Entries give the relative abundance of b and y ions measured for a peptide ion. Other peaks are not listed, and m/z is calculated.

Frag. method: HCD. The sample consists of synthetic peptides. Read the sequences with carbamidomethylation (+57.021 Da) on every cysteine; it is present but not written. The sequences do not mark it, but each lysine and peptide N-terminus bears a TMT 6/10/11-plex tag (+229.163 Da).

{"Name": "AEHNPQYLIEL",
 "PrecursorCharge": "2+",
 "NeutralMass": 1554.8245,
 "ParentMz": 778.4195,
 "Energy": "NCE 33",
 "peaks": [[261.145,2,"y2"],[374.229,1,"y3"],[389.706,6,"b5++"],[430.250,3,"b2"],[453.735,79,"b6++"],[535.267,100,"b7++"],[567.309,9,"b3"],[591.809,37,"b8++"],[648.351,4,"b9++"],[681.352,28,"b4"],[712.872,3,"b10++"],[778.435,9,"y6"],[906.463,4,"b6"],[1069.526,3,"b7"],[1182.610,2,"b8"]]}

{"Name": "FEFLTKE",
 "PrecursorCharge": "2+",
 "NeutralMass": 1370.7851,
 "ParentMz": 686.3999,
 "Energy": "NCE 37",
 "peaks": [[377.239,59,"b1"],[505.318,45,"y2"],[506.281,100,"b2"],[606.366,70,"y3"],[612.873,36,"b6++"],[653.350,74,"b3"],[719.450,48,"y4"],[766.434,55,"b4"],[866.518,52,"y5"],[867.481,35,"b5"],[995.561,45,"y6"]]}

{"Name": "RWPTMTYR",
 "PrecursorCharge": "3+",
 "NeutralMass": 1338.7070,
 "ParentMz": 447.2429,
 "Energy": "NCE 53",
 "peaks": [[175.119,100,"y1"],[193.639,40,"b1++"],[286.679,9,"b2++"],[335.205,4,"b3++"],[338.182,21,"y2"],[385.729,7,"b4++"],[386.271,24,"b1"],[439.230,15,"y3"],[570.270,11,"y4"],[671.318,6,"y5"],[768.371,4,"y6"],[770.451,1,"b4"]]}

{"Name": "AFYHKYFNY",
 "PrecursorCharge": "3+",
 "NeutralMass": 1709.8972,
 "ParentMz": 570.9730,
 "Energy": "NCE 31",
 "peaks": [[182.081,7,"y1"],[296.124,12,"y2"],[301.207,6,"b1"],[374.703,42,"b4++"],[443.193,3,"y3"],[448.276,25,"b2"],[550.790,2,"y6++"],[553.332,100,"b5++"],[606.256,2,"y4"],[611.339,81,"b3"],[634.863,42,"b6++"],[708.397,27,"b7++"],[748.398,9,"b4"],[765.419,30,"b8++"],[963.514,20,"y5"],[1100.573,3,"y6"]]}

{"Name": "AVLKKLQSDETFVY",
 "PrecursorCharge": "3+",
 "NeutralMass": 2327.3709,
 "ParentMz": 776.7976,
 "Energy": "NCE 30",
 "peaks": [[182.081,92,"y1"],[281.150,77,"y2"],[301.207,15,"b1"],[400.276,15,"b2"],[614.441,15,"b5++"],[670.983,23,"b6++"],[735.013,23,"b7++"],[778.529,8,"b8++"],[836.042,54,"b9++"],[900.564,46,"b10++"],[951.087,100,"b11++"],[1024.622,85,"b12++"],[1074.156,15,"b13++"]]}

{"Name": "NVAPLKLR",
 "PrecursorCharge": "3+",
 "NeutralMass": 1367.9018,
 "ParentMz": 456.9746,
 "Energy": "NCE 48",
 "peaks": [[175.119,59,"y1"],[288.203,7,"y2"],[344.213,100,"b1"],[428.303,7,"y5++"],[443.282,71,"b2"],[463.821,3,"y6++"],[513.355,1,"y7++"],[514.319,53,"b3"],[541.360,2,"b6++"],[611.371,3,"b4"],[724.456,5,"b5"],[758.545,3,"y4"],[855.598,15,"y5"],[926.635,7,"y6"]]}

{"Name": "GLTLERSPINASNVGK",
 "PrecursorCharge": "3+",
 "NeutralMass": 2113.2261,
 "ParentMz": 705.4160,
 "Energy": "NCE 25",
 "peaks": [[287.192,12,"b1"],[376.276,23,"y1"],[400.276,21,"b2"],[433.297,95,"y2"],[450.279,32,"b6++"],[493.795,42,"b7++"],[501.323,15,"b3"],[532.366,28,"y3"],[598.864,20,"b9++"],[646.409,26,"y4"],[655.885,33,"b10++"],[686.399,100,"y11++"],[691.404,84,"b11++"],[733.441,43,"y5"],[734.920,29,"b12++"],[743.450,41,"b5"],[791.941,40,"b13++"],[804.478,25,"y6"],[807.462,14,"y13++"],[841.475,69,"b14++"],[857.986,41,"y14++"],[914.528,14,"y15++"],[918.521,18,"y7"],[1128.657,21,"y9"]]}